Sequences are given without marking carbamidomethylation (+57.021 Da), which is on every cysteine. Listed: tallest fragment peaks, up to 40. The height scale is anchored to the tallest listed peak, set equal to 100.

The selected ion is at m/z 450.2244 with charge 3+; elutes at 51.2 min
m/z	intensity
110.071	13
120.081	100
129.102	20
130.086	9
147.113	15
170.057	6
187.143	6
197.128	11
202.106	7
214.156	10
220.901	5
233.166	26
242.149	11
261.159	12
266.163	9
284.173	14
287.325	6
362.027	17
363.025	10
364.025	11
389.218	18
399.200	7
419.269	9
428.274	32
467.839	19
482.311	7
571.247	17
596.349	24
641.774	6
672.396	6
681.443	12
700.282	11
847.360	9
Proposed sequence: FLQLFEGDDHK
Confidence: 0.99
Could also be: nothing close
Formula: C62H89N15O19
Share of listed intensity explained: 58%
Bond coverage: 7 of 10
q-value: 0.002
Protein match: Adenylosuccinate lyase (ADSL, P30566)
Position in protein: 208-218
Observed mass: 1347.651 Da
Cleavage: one end was not made by the enzyme
Order not shown by the fragments: F1-L2, F5-E6, G7-D8
Fragment annotation:
immonium H 110.071
immonium F 120.081
y1-H2O 129.102
y1-NH3 130.086
y1 147.113
int LQ-CO 214.156
a2 233.166
int LQ 242.149
b2 261.159
y2-H2O 266.163
y2 284.173
b3 389.218
y3 399.200
y5 571.247
y7 847.360

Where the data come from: Biological source: Homo sapiens. Cleavage enzyme: trypsin. Acquisition details: instrument Q Exactive, fragmentation HCD.